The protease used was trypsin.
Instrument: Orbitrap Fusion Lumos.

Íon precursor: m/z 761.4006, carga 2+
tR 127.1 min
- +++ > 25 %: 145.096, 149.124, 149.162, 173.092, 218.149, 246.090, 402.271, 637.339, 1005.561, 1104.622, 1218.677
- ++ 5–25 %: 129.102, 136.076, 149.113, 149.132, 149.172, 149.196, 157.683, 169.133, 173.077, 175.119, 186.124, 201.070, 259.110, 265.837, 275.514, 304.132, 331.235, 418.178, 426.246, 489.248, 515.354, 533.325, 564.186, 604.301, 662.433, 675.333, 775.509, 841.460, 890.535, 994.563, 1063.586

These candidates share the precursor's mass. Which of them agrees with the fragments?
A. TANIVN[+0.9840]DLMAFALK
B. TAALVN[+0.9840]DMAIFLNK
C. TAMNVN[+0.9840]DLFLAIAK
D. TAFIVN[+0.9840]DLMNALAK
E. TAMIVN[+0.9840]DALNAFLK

TAMNVN[+0.9840]DLFLAIAK, listed as C. b and y ions matched in the spectrum: 2 for A, 1 for B, 13 for C, 4 for D and 3 for E.

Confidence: almost certain
Annotation: 129.102 = y1-H2O | 145.096 = a2 | 173.092 = b2 | 218.149 = y2 | 246.090 = MN internal | 304.132 = b3 | 331.235 = y3 | 402.271 = y4 | 418.178 = b4 | 515.354 = y5 | 662.433 = y6 | 775.509 = y7 | 890.535 = y8 | 1005.561 = y9 | 1104.622 = y10 | 1218.677 = y11